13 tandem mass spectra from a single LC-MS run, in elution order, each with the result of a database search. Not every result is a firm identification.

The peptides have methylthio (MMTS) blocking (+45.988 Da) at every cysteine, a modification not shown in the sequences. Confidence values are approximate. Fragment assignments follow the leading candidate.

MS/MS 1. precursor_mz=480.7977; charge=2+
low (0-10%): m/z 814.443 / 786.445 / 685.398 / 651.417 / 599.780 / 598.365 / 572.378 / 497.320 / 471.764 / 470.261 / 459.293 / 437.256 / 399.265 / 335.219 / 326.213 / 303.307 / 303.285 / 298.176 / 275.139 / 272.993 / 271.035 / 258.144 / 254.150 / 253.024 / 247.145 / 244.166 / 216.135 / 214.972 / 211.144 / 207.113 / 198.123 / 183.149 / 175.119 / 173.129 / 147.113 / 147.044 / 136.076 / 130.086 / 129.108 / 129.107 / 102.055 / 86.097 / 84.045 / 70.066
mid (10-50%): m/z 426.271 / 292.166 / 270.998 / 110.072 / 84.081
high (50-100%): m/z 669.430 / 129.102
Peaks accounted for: y1 +K (147.11) | y2 +P (244.17) | y4 +SK (459.29) | y5 +L (572.38) | y6 +P (669.43) | y6^2+ (335.22) | y7^2+ +K (399.27) | b2 +YK (292.17) | y1-H2O (129.10) | y1-NH3 (130.09) | y6-H2O (651.42) | y6-H2O^2+ (326.21) | b2-NH3 (275.14) | internal-PLS (298.18) | internal-KPLS (426.27) | imm. P (70.07) | imm. K-NH3 (84.08) | imm. L/I (86.10) | imm. Y (136.08)
Potential peptides:
1. YKPLSKPK [high, 98%]
Share of listed intensity explained: 71%
Backbone bonds with an ion: 6 of 7
Apparently also in the isolation window: RQVLTSEK [z=2] - b4 (497.32) | b5 (598.37) | b6 (685.40) | b7 (814.44)

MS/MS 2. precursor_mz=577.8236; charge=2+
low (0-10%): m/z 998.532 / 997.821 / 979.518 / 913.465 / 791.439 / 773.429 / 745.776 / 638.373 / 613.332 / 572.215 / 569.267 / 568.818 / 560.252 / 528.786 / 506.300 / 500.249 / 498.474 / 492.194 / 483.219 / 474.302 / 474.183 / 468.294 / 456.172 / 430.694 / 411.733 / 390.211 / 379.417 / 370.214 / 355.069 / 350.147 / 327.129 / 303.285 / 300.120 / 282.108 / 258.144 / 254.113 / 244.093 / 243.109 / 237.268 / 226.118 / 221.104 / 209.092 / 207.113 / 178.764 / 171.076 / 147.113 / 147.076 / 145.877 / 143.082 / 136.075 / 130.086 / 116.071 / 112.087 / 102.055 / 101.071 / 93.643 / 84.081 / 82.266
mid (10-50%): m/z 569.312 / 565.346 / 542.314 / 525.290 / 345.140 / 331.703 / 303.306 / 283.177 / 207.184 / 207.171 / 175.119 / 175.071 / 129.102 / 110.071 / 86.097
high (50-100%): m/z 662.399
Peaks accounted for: no assignments
Potential peptides: unassigned

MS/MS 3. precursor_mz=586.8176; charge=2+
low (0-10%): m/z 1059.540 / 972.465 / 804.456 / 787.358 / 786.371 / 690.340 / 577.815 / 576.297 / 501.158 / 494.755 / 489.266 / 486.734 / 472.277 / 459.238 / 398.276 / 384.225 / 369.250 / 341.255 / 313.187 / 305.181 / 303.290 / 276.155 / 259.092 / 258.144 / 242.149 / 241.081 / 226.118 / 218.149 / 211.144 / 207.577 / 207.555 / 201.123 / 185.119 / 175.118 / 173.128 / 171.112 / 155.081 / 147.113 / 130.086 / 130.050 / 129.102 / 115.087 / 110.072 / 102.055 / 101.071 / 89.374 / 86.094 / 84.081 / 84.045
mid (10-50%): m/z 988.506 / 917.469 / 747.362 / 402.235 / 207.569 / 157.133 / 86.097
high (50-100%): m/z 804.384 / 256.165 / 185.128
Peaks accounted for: y1 +R (175.12) | y7 (804.38) | y8 +I (917.47) | y8^2+ (459.24) | y9 +A (988.51) | y9^2+ (494.76) | y10 +A (1059.54) | b2 +LA (185.13) | b3 +A (256.17) | b4 +I (369.25) | y7-H2O (786.37) | y7-NH3 (787.36) | a2 (157.13) | a4 (341.26) | prec-H2O^2+ (577.82) | internal-IQ (242.15) | internal-AIQ (313.19) | internal-AAIQ (384.23) | imm. E-H2O (84.05) | imm. L/I (86.10) | imm. Q (101.07) | imm. E (102.06)
Potential peptides:
1. LAAIQESGVER [medium, 80%]

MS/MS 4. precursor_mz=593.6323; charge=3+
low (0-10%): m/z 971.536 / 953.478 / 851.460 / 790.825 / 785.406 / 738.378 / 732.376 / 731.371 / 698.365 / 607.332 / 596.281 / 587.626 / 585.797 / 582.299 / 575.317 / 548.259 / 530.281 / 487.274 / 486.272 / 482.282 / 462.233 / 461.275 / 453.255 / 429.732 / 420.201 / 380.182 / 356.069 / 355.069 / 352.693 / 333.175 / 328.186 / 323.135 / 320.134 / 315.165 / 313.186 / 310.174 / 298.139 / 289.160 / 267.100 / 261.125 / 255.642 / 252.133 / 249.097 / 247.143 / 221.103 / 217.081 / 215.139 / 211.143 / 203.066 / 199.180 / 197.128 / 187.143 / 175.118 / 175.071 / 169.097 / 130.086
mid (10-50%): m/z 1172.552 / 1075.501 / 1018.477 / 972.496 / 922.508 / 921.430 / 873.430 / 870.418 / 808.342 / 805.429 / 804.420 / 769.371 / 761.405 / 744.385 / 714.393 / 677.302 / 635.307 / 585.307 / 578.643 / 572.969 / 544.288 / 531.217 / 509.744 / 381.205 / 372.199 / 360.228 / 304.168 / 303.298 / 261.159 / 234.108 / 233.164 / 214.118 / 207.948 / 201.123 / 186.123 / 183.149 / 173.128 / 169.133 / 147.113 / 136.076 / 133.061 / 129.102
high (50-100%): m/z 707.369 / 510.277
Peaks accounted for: no assignments
Potential peptides: no confident match

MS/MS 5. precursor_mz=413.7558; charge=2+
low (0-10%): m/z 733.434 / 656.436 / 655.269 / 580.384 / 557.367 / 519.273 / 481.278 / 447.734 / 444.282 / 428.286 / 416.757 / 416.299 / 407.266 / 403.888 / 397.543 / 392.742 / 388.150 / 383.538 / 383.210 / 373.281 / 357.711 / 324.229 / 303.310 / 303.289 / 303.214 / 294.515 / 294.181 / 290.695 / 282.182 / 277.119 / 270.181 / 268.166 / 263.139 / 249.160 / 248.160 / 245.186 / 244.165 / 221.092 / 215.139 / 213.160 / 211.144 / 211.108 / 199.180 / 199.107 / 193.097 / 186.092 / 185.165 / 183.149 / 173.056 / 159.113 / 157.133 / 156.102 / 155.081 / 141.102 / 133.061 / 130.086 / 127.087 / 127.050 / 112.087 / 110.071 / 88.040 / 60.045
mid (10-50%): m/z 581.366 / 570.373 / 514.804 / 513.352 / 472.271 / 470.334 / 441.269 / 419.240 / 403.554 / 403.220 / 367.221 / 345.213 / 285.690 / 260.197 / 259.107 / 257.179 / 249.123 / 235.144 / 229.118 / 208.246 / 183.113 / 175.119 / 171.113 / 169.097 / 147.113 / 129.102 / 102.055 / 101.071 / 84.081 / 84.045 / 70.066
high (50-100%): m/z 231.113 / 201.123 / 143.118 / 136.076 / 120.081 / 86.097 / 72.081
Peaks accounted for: y1 +K (147.11) | y2 +I (260.20) | y3 +L (373.28) | y4 +P (470.33) | b2 +DI (229.12) | y1-H2O (129.10) | y1-NH3 (130.09) | y5-NH3 (581.37) | b2-H2O (211.11) | a1 (88.04) | a2 (201.12) | internal-PLI (324.23) | imm. P (70.07) | imm. Q-NH3 (84.05) | imm. K-NH3 (84.08) | imm. L/I (86.10) | imm. Q (101.07)
Potential peptides:
1. DIQPLIK [medium, 75%]
Apparently also in the isolation window: EFEVYGPIKR [z=3] - y1 (175.12) | b2 (277.12) | y2 (303.21) | y3 (416.30) | y4 (513.35) | y5 (570.37) | y6 (733.43)

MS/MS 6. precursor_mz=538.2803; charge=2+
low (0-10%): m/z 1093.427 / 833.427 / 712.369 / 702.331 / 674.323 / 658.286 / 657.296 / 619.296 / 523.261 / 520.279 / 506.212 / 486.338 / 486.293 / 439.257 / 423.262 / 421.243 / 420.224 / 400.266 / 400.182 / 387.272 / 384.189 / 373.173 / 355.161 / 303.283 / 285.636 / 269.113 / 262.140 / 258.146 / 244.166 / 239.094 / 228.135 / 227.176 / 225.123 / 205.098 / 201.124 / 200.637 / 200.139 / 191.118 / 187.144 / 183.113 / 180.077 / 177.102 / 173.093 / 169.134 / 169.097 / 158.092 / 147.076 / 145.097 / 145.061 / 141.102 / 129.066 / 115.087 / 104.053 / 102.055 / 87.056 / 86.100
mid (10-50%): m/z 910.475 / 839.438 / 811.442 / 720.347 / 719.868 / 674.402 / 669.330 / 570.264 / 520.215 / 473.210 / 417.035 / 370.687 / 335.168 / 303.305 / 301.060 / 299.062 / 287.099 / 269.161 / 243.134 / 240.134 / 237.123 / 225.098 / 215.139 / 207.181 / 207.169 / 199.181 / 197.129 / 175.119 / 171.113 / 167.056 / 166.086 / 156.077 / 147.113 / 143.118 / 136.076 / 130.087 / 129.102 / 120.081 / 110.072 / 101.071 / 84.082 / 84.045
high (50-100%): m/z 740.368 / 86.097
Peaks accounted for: no assignments
Potential peptides: no reliable match

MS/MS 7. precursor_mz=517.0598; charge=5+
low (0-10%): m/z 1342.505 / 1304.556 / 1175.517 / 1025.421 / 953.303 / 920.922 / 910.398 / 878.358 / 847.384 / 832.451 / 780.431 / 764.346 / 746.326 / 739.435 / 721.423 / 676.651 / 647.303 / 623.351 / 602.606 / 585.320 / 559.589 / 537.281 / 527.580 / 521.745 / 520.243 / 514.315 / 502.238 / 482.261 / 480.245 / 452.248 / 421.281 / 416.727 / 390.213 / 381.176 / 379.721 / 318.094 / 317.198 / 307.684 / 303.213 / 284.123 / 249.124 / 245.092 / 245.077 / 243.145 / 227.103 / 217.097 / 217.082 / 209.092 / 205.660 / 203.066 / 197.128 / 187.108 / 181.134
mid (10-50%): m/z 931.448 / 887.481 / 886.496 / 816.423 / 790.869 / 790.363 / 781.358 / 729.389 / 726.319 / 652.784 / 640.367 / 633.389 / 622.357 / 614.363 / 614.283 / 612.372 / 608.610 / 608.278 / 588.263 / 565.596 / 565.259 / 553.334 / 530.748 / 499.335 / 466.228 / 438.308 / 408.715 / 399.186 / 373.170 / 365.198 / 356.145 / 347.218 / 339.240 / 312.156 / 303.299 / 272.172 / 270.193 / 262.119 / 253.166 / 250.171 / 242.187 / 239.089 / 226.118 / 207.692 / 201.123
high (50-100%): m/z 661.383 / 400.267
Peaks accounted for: no assignments
Potential peptides: none found

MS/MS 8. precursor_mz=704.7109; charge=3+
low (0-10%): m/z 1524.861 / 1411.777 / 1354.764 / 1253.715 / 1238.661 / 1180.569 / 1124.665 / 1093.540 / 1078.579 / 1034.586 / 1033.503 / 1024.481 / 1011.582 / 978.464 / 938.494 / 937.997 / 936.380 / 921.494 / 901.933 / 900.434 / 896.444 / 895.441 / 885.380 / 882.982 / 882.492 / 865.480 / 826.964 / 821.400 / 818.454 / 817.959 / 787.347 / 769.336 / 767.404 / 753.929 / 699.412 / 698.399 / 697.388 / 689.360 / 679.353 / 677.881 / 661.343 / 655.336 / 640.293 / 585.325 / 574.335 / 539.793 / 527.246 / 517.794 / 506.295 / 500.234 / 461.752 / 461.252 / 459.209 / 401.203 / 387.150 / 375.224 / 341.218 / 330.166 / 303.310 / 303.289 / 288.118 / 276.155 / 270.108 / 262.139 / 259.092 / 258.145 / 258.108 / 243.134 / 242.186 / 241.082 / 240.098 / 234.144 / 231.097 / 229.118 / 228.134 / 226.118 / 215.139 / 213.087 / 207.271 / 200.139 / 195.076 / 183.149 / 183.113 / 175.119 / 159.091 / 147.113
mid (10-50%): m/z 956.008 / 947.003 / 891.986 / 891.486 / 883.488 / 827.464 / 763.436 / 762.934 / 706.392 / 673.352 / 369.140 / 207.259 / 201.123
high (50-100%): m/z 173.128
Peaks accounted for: no assignments
Potential peptides: unassigned

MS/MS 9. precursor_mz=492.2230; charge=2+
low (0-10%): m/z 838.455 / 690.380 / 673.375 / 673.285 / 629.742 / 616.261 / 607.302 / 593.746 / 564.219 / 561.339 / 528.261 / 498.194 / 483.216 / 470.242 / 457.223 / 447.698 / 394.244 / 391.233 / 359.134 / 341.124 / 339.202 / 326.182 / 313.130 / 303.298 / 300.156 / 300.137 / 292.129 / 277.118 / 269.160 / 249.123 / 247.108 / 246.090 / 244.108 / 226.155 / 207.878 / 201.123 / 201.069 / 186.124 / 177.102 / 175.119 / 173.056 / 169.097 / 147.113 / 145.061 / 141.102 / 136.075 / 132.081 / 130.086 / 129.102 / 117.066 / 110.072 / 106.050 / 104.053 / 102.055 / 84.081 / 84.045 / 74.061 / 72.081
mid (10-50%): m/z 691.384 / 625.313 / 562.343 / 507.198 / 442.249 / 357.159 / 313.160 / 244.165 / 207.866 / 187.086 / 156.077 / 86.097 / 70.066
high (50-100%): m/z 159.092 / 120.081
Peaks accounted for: no assignments
Potential peptides: no reliable match

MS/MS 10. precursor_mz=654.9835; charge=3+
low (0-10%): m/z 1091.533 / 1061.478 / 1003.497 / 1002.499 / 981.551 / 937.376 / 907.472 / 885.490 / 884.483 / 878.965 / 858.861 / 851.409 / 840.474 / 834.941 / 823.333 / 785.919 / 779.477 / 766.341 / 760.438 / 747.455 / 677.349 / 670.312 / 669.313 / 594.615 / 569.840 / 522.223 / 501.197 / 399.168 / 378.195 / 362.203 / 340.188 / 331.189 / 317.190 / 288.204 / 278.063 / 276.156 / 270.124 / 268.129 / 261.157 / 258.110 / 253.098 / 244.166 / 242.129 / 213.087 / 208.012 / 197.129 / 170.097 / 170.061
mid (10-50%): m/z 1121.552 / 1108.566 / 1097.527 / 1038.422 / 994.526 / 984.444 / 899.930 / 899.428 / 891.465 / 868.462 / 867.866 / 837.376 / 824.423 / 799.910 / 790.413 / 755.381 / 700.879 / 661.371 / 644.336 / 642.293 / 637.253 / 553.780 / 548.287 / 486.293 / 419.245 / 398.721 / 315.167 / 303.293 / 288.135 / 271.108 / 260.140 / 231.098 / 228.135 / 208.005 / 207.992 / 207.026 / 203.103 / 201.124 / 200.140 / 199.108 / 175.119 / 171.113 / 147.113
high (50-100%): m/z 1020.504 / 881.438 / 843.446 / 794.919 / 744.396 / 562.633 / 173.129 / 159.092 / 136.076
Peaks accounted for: y1 +R (175.12) | y10^2+ (569.84) | y11^2+ +C (644.34) | y12^2+ +L (700.88) | y13^2+ +S (744.40) | y14^2+ +T (794.92) | y15^2+ +P (843.45) | y15^3+ (562.63) | y16^2+ +A (878.97) | y17^2+ +G (907.47) | b2 +CG (207.03) | b3 +A (278.06) | y14-H2O^2+ (785.92)
Potential peptides:
1. CGAPTSLCQSISRPVPVR [high, 99%]
Share of listed intensity explained: 26%
Backbone bonds with an ion: 9 of 17
Apparently also in the isolation window: RNENQLIIFADDTYPR [z=3] - b5 (642.29) | b6 (755.38) | y6 (766.34) | y7 (837.38) | b7 (868.46) | b8 (981.55) | y8 (984.44) | y9 (1097.53)

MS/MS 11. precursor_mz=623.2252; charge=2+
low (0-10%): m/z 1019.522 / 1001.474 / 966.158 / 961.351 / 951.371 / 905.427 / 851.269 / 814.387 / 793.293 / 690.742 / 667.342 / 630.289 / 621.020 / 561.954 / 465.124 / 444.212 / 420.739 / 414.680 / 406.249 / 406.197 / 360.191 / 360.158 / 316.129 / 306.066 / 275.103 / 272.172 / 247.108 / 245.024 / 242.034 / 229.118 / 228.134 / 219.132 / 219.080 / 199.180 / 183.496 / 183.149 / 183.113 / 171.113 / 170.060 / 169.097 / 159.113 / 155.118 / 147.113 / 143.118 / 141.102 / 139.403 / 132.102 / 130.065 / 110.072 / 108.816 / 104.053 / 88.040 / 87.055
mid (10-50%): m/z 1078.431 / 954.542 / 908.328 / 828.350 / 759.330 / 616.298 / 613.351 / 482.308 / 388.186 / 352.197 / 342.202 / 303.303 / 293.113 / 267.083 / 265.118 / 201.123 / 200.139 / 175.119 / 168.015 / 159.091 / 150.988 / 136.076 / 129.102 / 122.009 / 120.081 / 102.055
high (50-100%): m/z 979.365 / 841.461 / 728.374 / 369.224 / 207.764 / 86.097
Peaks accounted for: no assignments
Potential peptides: no confident match
Several fragments fit a peptide of similar m/z: EYLLDMIPPR [z=2] - y1 (175.12) | y2 (272.17) | b2 (293.11) | y3 (369.22) | b3 (406.20) | y4 (482.31) | y5 (613.35) | y6 (728.37) | y7 (841.46) | y8 (954.54)

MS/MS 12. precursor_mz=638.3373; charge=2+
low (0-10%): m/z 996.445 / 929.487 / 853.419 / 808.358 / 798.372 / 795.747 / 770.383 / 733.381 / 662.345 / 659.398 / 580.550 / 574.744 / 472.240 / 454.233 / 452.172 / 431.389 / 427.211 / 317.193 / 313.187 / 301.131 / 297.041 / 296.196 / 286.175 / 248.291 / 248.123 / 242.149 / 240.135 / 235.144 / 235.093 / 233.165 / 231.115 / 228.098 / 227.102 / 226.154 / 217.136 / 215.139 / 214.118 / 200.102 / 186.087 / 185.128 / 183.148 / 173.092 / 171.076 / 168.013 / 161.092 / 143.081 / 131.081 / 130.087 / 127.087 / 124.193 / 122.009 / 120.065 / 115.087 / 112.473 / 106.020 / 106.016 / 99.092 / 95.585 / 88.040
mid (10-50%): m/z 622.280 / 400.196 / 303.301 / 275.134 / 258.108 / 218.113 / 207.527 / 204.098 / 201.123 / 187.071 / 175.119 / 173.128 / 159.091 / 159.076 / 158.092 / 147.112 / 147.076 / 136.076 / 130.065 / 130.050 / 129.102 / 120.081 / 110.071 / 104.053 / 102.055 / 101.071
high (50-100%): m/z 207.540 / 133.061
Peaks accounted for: no assignments
Potential peptides: no confident match

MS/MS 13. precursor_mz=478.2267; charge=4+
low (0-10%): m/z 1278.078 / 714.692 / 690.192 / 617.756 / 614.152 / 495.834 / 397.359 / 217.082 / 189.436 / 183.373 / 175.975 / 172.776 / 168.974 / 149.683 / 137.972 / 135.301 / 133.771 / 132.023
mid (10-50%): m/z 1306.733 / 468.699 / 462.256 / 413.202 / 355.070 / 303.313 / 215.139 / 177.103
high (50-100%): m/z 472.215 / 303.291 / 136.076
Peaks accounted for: no assignments
Potential peptides: unknown

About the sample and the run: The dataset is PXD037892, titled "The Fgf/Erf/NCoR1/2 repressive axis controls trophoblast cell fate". The biological source of the sample is Mus musculus. Sample details: strain: TSGFP trophoblast stem cell line; material: trophoblast stem cells; genotype: Tbl1x-3xFlag overexpression; treatment: PD0325901; dose: 3 µM; extract: anti-FLAG co-immunoprecipitation of nuclear extract, on-bead digest; method: Q Exactive HF. The protein sample was treated with trypsin for digestion. Fragmentation used: HCD.